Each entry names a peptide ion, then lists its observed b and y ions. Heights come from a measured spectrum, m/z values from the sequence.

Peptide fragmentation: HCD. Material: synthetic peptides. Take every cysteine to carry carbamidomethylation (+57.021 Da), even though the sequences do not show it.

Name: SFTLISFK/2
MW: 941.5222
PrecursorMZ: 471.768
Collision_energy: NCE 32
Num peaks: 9
147.113 22 y1
235.108 35 b2
294.181 24 y2
336.155 11 b3
381.213 54 y3
494.297 43 y4
607.381 30 y5
708.429 100 y6
855.497 2 y7

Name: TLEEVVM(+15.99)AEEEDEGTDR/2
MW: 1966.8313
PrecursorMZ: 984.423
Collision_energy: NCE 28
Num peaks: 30
175.119 9 y1
215.139 30 b2
290.146 7 y2
344.182 27 b3
391.194 6 y3
448.215 28 y4
473.224 55 b4
572.293 55 b5
577.258 22 y5
649.246 7 y11(2+)
671.361 31 b6
692.285 25 y6
698.780 12 y12(2+)
748.315 2 y13(2+)
812.836 5 y14(2+)
818.396 18 b7
821.327 29 y7
877.357 14 y15(2+)
889.434 15 b8
950.370 49 y8
1018.476 11 b9
1079.412 63 y9
1147.519 5 b10
1150.449 92 y10
1276.561 2 b11
1297.485 100 y11
1396.553 78 y12
1495.622 19 y13
1624.664 8 y14
1753.707 3 y15

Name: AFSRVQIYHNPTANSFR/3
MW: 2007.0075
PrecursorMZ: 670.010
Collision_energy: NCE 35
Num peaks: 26
175.119 10 y1
219.113 3 b2
322.187 3 y2
345.190 7 b6(2+)
396.704 7 y7(2+)
401.732 3 b7(2+)
409.219 3 y3
462.246 4 b4
522.255 3 y9(2+)
523.262 6 y4
551.793 10 b9(2+)
561.314 3 b5
594.299 16 y5
608.815 16 b10(2+)
689.373 23 b6
695.347 13 y6
792.400 100 y7
802.457 32 b7
843.921 1 b15(2+)
895.458 2 y15(2+)
906.443 27 y8
965.520 54 b8
1043.502 6 y9
1102.579 5 b9
1206.565 2 y10
1216.622 4 b10

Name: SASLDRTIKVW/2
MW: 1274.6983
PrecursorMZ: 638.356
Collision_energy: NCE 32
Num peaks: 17
159.076 17 b2
205.097 43 y1
246.108 9 b3
304.166 28 y2
432.261 7 y3
486.777 4 b9(2+)
536.311 100 b10(2+)
559.322 3 y9(2+)
630.321 7 b6
731.368 12 b7
802.493 4 y6
844.452 59 b8
917.520 9 y7
972.547 83 b9
1030.604 5 y8
1071.616 14 b10
1117.636 10 y9

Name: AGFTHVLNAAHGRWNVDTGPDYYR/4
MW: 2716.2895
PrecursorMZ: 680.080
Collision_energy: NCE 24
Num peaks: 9
579.269 50 y14(3+)
616.308 100 b17(3+)
649.991 50 b18(3+)
668.998 50 b19(3+)
713.325 50 y5
781.046 100 y20(3+)
799.871 50 y13(2+)
868.400 100 y14(2+)
871.394 50 y7

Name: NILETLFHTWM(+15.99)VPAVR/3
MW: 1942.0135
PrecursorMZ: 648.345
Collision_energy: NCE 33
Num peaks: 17
175.119 65 y1
228.134 100 b2
341.218 45 b3
442.277 73 y4
470.261 15 b4
541.346 25 y5
556.787 35 y9(2+)
630.321 43 y10(2+)
686.863 12 y11(2+)
688.381 30 y6
737.387 27 y12(2+)
801.909 67 y13(2+)
858.451 85 y14(2+)
874.460 32 y7
975.508 45 y8
1112.567 35 y9
1259.635 10 y10